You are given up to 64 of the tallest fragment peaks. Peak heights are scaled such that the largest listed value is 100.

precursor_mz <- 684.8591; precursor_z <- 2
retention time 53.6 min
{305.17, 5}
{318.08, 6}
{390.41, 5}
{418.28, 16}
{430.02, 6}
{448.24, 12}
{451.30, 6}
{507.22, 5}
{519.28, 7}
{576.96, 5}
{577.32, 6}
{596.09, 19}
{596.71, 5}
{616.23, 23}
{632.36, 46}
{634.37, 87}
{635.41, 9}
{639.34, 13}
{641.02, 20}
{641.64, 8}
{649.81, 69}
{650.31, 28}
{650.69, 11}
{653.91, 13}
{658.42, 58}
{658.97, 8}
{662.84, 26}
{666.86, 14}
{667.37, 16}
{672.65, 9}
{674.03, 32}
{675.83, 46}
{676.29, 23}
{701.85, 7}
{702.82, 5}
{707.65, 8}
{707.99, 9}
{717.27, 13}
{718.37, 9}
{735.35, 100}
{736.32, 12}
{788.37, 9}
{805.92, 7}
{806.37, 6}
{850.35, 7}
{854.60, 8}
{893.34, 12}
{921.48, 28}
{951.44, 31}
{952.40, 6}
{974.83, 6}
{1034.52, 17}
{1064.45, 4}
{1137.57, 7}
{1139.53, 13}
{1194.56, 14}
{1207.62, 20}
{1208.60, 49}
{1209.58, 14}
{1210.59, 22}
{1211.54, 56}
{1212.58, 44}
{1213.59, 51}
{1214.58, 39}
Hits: {"[TMTpro]-LTDGTEIC[Carbamidomethyl]R": "99%"}
PTMs: a TMTpro tag on the N-terminus and carbamidomethylation on C8
Elemental formula: C50[13C]7H98N14[15N]2O20S
Calculated monoisotopic mass: 1367.7040 Da
Intensity explained: 32%
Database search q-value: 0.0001
Species: Streptomyces formicae
Precursor neutral mass: 1367.704 Da
Residues whose order the peaks leave open: G4-T5
Peaks accounted for:
mz,ion
448.24,y3
577.32,y4
735.35,y6
850.35,y7
951.44,y8
418.28,b1
519.28,b2
634.37,b3
921.48,b6
1034.52,b7
1194.56,b8
318.08,y2-NH3
390.41,a1
675.83,prec-H2O^2
635.41,b3 iso1
736.32,y6 iso1
952.40,y8 iso1

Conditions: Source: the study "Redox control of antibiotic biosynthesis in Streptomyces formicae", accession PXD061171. Taxon: Streptomyces formicae. The sample: material: whole-cell biomass; medium: SFM agar; time: 5 days growth. The digestion used trypsin. The measurements used Orbitrap Eclipse as the mass spectrometer and CID for fragmentation. Fragment tolerance: 0.5 m/z.